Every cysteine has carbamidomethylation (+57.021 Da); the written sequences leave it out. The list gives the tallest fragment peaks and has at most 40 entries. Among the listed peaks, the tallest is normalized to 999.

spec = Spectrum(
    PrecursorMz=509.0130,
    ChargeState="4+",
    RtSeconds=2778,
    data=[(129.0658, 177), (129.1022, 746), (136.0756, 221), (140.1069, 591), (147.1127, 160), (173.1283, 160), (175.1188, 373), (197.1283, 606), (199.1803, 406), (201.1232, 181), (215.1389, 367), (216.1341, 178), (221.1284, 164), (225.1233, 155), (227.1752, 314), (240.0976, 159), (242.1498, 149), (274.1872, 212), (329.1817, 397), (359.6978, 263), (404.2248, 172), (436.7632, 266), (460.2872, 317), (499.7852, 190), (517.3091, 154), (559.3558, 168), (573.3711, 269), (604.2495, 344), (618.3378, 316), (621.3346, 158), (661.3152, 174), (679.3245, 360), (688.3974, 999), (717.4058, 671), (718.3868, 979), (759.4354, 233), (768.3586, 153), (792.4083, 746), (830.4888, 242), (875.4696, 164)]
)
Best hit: EIENQKTDAASKPFAEVR
Posterior probability: 0.60
Measured neutral mass: 2032.023 Da
Ion assignments: 175.1188 (y1+); 215.1389 (a2+); 225.1233 (b2-H2O+); 274.1872 (y2+); 359.6978 (y6++); 621.3346 (y5+); 718.3868 (y6+)

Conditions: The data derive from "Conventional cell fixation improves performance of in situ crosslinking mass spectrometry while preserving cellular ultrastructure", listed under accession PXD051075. Species listed for the study: Escherichia coli and Homo sapiens. The study tests whether pre-fixing cells with 4% formaldehyde, optionally followed by Triton X-100 permeabilization, preserves cell structure and improves in situ protein labeling and crosslinking for crosslinking mass spectrometry. These runs are monovalent NHS-ester labeling experiments in A549 lung carcinoma cells, comparing live cells with formaldehyde-fixed and fixed plus permeabilized cells, to measure the percent of the proteome labeled. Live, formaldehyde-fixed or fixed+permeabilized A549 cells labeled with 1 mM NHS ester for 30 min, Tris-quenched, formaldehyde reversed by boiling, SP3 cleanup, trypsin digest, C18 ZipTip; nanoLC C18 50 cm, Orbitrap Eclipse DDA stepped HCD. The sample: strain: A549; material: cells; treatment: 4% formaldehyde fixation; dose: 1 mM labeling reagent; time: 30 min labeling; medium: Ham's F-12K with 10% FBS. The protease here was trypsin. Run on Orbitrap Eclipse, fragmented with HCD.